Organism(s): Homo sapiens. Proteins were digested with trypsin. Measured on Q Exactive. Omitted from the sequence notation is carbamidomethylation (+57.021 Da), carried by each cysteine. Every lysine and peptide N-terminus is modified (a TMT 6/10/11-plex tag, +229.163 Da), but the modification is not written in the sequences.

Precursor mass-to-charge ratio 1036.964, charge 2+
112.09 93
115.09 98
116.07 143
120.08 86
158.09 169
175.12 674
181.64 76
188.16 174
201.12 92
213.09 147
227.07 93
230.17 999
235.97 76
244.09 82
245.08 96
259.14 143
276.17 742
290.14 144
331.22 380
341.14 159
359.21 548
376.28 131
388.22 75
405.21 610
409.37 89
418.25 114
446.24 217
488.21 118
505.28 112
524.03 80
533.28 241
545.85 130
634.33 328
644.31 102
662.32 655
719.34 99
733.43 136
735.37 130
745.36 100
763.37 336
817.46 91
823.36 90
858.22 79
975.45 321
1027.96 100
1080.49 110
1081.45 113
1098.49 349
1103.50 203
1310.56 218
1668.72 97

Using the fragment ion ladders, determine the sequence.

Precursor neutral mass is 2071.913 Da (m/z 1036.964, charge state 2+).

y series read C-terminus first; origin at water plus a proton (19.018):
y1 175.12: +156.10 = R
y2 276.17: +101.05 = T
y3 405.21: +129.04 = E
y? 823.36: +418.15 = a stretch of undetermined residues
y? 1098.49: +275.13 = a gap, perhaps F + Q
y? 1310.56: +212.07 = a gap, perhaps D + P
Going from the last y ion to the whole peptide (MH+): 762.36 = a stretch of undetermined residues

b series read N-terminus first; origin at a proton (1.007):
b1 359.21: +358.20 = E with the terminal +229.16
b2 446.24: +87.03 = S
b3 533.28: +87.04 = S
b4 662.32: +129.04 = E
b5 763.37: +101.05 = T
b7 975.45: +212.08 = a gap, perhaps D + P
b8 1103.50: +128.05 = Q
b? 1668.72: +565.22 = a stretch of undetermined residues
Final b -> MH+ less water: 386.19 = a stretch of undetermined residues

Across the two ladders, b 1103.50 to the complement of y 823.36: 147.07 = F

Combined: ESSET[212.08]QF[418.15]ETR. These steps give only the mass of each gap.

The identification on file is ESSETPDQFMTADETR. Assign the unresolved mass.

- PD: calculated 212.080, observed 212.08
- MTAD: calculated 418.152, observed 418.15
Calculated mass 2071.921 Da; observed 2071.913 Da.

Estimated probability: 99%
Ion assignments: 175.12: y(1), 276.17: y(2), 405.21: y(3), 823.36: y(7), 1098.49: y(9), 1310.56: y(11), 359.21: b(1), 446.24: b(2), 533.28: b(3), 662.32: b(4), 763.37: b(5), 975.45: b(7), 1103.50: b(8), 1668.72: b(13), 158.09: y(1)-NH3, 259.14: y(2)-NH3, 1081.45: y(9)-NH3, 644.31: b(4)-H2O, 745.36: b(5)-H2O, 331.22: a(1), 418.25: a(2), 505.28: a(3), 634.33: a(4), 735.37: a(5), 1027.96: p-H2O++, 213.09: PD internal, 227.07: DE-H2O internal, 244.09: DQ internal, 245.08: DE internal, 341.14: PDQ internal, 488.21: PDQF internal, 112.09: imm R-NH3, 120.08: imm F, 230.17: whole tag